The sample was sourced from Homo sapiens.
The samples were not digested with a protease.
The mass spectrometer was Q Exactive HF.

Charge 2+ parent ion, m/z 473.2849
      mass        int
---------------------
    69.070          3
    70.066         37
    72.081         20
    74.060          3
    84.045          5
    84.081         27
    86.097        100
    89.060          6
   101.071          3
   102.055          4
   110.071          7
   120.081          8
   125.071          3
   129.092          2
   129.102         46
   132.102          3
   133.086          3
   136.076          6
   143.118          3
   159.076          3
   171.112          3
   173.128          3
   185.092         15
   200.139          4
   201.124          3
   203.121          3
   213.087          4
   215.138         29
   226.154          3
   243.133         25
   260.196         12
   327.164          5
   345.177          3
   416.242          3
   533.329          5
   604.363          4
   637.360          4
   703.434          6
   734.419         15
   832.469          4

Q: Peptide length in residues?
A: 9 residues in total.

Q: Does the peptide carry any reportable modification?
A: None.

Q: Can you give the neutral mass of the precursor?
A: 944.555 Da, from (m/z − 1.00728) × 2.

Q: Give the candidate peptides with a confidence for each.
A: IEVASSVKL
Conf.: 0.99

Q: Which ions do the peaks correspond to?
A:
immonium V: 72.081
immonium E-H2O: 84.045
immonium K-NH3: 84.081
immonium L/I: 86.097
immonium E: 102.055
y1: 132.102
int(VA-CO): 143.118
int(AS): 159.076
int(VA): 171.112
a2: 215.138
b2: 243.133
y2: 260.196
int(VASS): 345.177
y5: 533.329
y6: 604.363
y7: 703.434
y8: 832.469

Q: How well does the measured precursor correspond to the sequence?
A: m/z calculated: 473.2844. Resulting error: +1.1 ppm.

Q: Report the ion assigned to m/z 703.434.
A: mz=703.434; ion=y7; description=the last 7 residues (VASSVKL), charge 1+